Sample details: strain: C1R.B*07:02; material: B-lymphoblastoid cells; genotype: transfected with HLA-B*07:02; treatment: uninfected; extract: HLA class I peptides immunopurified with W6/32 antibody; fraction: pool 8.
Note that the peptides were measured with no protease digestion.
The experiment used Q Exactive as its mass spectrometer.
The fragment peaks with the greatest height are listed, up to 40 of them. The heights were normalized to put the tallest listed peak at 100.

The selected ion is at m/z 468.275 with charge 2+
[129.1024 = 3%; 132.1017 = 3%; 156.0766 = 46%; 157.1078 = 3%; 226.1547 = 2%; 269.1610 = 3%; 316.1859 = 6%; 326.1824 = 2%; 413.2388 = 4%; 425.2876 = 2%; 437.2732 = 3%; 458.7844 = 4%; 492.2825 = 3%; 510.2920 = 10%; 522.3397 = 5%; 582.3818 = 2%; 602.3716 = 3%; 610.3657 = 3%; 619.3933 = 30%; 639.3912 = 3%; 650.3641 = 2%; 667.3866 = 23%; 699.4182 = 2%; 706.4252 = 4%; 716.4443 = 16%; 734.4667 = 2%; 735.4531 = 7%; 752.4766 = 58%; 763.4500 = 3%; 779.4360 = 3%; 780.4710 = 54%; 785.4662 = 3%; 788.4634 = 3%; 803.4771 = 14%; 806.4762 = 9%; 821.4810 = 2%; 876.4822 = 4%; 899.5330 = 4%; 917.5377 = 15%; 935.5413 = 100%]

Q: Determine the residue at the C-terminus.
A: H, that is, histidine.

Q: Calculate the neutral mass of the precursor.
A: First m/z − 1.00728, then × 2: 934.535 Da.

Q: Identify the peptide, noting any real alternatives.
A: RPIATAGLH (0.99)

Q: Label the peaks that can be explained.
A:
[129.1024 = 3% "none"; 132.1017 = 3% "none"; 156.0766 = 46% "y1"; 157.1078 = 3% "none"; 226.1547 = 2% "none"; 269.1610 = 3% "y2"; 316.1859 = 6% "none"; 326.1824 = 2% "y3"; 413.2388 = 4% "none"; 425.2876 = 2% "none"; 437.2732 = 3% "none"; 458.7844 = 4% "none"; 492.2825 = 3% "none"; 510.2920 = 10% "none"; 522.3397 = 5% "none"; 582.3818 = 2% "none"; 602.3716 = 3% "none"; 610.3657 = 3% "b6"; 619.3933 = 30% "none"; 639.3912 = 3% "a7"; 650.3641 = 2% "b7-NH3"; 667.3866 = 23% "b7"; 699.4182 = 2% "none"; 706.4252 = 4% "none"; 716.4443 = 16% "none"; 734.4667 = 2% "none"; 735.4531 = 7% "none"; 752.4766 = 58% "a8"; 763.4500 = 3% "b8-NH3"; 779.4360 = 3% "y8"; 780.4710 = 54% "b8"; 785.4662 = 3% "none"; 788.4634 = 3% "none"; 803.4771 = 14% "none"; 806.4762 = 9% "none"; 821.4810 = 2% "none"; 876.4822 = 4% "none"; 899.5330 = 4% "none"; 917.5377 = 15% "none"; 935.5413 = 100% "parent"]
Further peaks fit a co-eluting peptide: KPKAPPPSL (2+, m/z 467.79): 132.1017 = y1, 226.1547 = b2, 316.1859 = y3, 413.2388 = y4, 425.2876 = b4, 510.2920 = y5, 522.3397 = b5, 619.3933 = b6, 716.4443 = b7, 803.4771 = b8, 806.4762 = y8